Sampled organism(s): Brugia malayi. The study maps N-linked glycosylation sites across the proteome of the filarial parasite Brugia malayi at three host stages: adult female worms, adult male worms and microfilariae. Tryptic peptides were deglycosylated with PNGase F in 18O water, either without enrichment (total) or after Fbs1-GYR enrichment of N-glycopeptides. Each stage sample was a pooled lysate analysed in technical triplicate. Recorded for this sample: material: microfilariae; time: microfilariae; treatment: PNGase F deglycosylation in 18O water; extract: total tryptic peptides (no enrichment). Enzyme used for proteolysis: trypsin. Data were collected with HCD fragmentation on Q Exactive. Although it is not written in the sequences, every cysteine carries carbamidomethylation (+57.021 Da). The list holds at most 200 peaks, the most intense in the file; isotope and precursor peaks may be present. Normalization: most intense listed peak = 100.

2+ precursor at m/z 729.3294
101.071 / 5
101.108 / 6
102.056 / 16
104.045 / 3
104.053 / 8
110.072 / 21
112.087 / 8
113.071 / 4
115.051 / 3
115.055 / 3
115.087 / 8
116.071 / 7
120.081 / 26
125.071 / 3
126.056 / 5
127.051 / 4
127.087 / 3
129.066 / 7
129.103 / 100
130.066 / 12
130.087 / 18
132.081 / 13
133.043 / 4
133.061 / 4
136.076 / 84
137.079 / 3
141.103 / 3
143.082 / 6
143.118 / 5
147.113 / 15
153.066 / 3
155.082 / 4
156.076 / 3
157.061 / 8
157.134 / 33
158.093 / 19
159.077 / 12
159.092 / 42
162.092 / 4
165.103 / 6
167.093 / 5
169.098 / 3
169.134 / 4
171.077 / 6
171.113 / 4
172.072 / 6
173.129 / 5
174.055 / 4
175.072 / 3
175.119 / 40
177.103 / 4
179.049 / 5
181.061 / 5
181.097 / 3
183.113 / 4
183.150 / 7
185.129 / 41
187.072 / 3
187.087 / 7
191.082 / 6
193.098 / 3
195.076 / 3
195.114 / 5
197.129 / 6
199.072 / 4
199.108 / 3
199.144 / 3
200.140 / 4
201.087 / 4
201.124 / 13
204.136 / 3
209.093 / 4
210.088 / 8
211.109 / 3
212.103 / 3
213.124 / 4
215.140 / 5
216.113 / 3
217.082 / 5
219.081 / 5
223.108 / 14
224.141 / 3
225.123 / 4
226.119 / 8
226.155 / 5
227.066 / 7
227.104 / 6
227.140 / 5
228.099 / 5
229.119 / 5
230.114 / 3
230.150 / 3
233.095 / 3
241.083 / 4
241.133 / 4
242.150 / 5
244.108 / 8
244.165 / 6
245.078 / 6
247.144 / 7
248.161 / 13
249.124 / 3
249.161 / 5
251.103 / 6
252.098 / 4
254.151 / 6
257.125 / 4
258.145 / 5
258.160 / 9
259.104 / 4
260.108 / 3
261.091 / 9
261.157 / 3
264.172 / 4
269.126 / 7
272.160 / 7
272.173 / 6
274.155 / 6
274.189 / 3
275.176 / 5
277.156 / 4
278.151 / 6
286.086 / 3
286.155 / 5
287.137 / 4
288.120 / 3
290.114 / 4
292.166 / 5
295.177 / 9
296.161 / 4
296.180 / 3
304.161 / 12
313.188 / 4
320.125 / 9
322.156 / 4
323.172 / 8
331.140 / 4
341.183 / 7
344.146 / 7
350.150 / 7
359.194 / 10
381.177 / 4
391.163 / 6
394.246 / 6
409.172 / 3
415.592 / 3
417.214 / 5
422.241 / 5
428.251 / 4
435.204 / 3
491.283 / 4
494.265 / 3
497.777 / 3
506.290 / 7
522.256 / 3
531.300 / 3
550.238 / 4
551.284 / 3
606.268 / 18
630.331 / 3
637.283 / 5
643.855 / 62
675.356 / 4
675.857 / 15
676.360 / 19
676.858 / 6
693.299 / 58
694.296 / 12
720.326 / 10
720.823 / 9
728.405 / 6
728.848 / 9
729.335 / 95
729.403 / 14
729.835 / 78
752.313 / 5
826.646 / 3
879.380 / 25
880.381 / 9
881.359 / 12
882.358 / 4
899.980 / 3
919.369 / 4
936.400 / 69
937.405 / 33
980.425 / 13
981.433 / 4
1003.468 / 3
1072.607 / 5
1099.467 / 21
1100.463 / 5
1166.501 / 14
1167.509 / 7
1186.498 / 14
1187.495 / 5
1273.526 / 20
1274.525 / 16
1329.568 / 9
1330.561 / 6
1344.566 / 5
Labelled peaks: 175.119 y1, 304.161 y2, 435.204 y3, 606.268 y5, 693.299 y6, 879.380 y7, 936.400 y8, 1099.467 y9, 550.238 y9++, 1186.498 y10, 1273.526 y11, 1344.566 y12, 185.129 b2, 272.160 b3, 359.194 b4, 522.256 b5, 158.093 y1-NH3, 286.155 y2-H2O, 287.137 y2-NH3, 919.369 y8-NH3, 254.151 b3-H2O, 341.183 b4-H2O, 157.134 a2, 244.165 a3, 494.265 a5, 720.326 precursor-H2O++, 157.061 int(SS-H2O), 159.077 int(AS), 172.072 int(GN), 175.072 int(SS), 216.113 int(GW-CO), 223.108 int(SY-CO), 233.095 int(ME-CO), 244.108 int(GW), 251.103 int(SY), 259.104 int(SGN), 261.091 int(ME), 331.140 int(GWS), 409.172 int(ASSY), 102.056 imm E, 104.053 imm M, 112.087 imm R-NH3, 136.076 imm Y, 159.092 imm W, 137.079 imm Y 13C, 694.296 y6 13C, 720.823 precursor-H2O++ 13C, 880.381 y7 13C, 937.405 y8 13C, 1100.463 y9 13C, 1187.495 y10 13C, 1274.525 y11 13C
Potential peptides:
1. IASSYGWSGNMER (confidence 99%)
Modifications: none
Elemental formula: C62H92N18O21S
Mass error: +2.6 ppm
Matched intensity: 40%
Neutral mass: 1456.644 Da
Residues whose order the peaks leave open: G9-N10